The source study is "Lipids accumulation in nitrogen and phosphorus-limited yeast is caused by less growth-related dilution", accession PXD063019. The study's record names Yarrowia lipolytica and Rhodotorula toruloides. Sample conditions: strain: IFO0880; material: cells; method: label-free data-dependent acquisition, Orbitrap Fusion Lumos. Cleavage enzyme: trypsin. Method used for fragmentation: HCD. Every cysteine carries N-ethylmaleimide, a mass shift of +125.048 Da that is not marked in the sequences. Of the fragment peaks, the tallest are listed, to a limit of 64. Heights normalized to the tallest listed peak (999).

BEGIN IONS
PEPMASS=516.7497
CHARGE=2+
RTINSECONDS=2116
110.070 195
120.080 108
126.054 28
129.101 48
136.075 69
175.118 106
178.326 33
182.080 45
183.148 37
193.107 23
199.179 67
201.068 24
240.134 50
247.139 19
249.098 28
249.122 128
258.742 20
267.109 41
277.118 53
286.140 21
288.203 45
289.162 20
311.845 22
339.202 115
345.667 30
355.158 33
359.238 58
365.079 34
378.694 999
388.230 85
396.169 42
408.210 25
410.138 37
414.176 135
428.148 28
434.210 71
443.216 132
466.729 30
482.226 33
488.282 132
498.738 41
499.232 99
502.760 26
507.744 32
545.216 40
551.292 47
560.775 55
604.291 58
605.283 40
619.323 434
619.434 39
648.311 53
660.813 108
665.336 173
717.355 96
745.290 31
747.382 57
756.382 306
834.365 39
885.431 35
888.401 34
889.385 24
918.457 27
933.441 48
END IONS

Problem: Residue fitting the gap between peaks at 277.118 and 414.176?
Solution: A gap of 137.058 fits histidine (H), residue mass 137.059.

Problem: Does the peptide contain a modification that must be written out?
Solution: The answer is no.

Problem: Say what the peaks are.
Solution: 175.118 = y1+ +R, 288.203 = y2+ +I, 359.238 = y3+ +A, 488.282 = y4+ +E, 619.323 = y5+ +M, 756.382 = y6+ +H, 378.694 = y6++, 885.431 = y7+ +E, 443.216 = y7++, 277.118 = b2+ +FE, 414.176 = b3+ +H, 545.216 = b4+ +M, 745.290 = b6+ +EA, 434.210 = y7-H2O++, 396.169 = b3-H2O+, 249.122 = a2+, 507.744 = precursor-H2O++, 249.098 = internal-EH-H2O, 267.109 = internal-EH, 110.070 = immonium H, 120.080 = immonium F

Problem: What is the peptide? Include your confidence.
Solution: FEHMEAIR (99%)